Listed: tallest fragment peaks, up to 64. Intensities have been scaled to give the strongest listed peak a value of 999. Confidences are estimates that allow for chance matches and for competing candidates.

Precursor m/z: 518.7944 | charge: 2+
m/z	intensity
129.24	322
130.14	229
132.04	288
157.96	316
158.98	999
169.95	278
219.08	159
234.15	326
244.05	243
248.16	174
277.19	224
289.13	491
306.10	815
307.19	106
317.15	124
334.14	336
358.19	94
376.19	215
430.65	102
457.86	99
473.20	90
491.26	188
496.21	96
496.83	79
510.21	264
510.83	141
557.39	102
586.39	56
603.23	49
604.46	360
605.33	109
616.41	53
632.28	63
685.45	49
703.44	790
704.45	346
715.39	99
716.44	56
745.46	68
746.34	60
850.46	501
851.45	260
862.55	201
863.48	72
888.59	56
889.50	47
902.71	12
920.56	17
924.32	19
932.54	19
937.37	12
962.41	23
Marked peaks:
248.16: y2
306.10: a2
317.15: b2-NH3
334.14: b2
358.19: y3-H2O
376.19: y3
473.20: y4-H2O
491.26: y4
586.39: y5-H2O
604.46: y5
605.33: y5+i
685.45: y6-H2O
703.44: y6
704.45: y6+i
850.46: y7
851.45: y7+i
Interpretation: WFVLDKTK
Reliability: very strong, 99%
Next best: -
Elemental formula: C51H77N11O12
Error: -1.0 ppm
Intensity explained: 44%
Backbone bonds with an ion: 6 of 7
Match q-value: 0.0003
Taxon: Mus musculus
Precursor neutral mass: 1035.574 Da
Residues whose order the peaks leave open: T7-K8

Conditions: Sample origin: Mus musculus. Experimental condition: strain: Swiss; material: brain synaptic membrane fraction; time: postnatal day 15. Digestion protease: trypsin. The fragmentation method was HCD, and the measurements were made on Orbitrap Fusion. Expect fragment mass errors of up to 0.5 m/z.